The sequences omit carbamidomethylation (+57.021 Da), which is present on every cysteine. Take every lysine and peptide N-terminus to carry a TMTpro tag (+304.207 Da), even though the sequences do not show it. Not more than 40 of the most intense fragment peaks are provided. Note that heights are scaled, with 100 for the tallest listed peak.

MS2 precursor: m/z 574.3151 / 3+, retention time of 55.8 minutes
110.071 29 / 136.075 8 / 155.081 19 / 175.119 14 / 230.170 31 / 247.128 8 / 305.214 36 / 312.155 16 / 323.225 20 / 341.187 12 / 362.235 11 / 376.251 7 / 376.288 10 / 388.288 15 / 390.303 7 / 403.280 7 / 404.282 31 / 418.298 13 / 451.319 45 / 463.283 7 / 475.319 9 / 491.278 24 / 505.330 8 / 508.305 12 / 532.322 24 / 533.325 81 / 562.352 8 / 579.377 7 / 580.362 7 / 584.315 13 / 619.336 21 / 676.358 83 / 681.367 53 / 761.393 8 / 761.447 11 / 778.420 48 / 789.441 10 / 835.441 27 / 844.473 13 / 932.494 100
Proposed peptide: GEQGIPGPPGPTGPR, high, 99%
Chemical formula: C69[13C]7H122N20[15N]2O23 | Monoisotopic mass: 1719.9229 Da | Error: +0.3 ppm | Share of listed intensity explained: 54% | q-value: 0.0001 | Organism: Mus musculus | Observed mass: 1719.923 Da | Order not shown by the fragments: G10-P14
Fragment matches: 932.49 -> y10 | 676.36 -> b4 | 681.37 -> y7 | 778.42 -> y8 | 305.21 -> intact tag | 835.44 -> y9 | 491.28 -> b2 | 619.34 -> b3 | 155.08 -> int PG | 175.12 -> y1 | 584.32 -> y6 | 341.19 -> y7 2+ | 761.45 -> a5 | 362.24 -> b1 | 789.44 -> b5 | 761.39 -> y8-NH3 | 463.28 -> a2

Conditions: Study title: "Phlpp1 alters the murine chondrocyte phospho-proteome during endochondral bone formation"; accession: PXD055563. Sample: Mus musculus. The proteins underwent trypsin digestion. MS used: Orbitrap Fusion Lumos.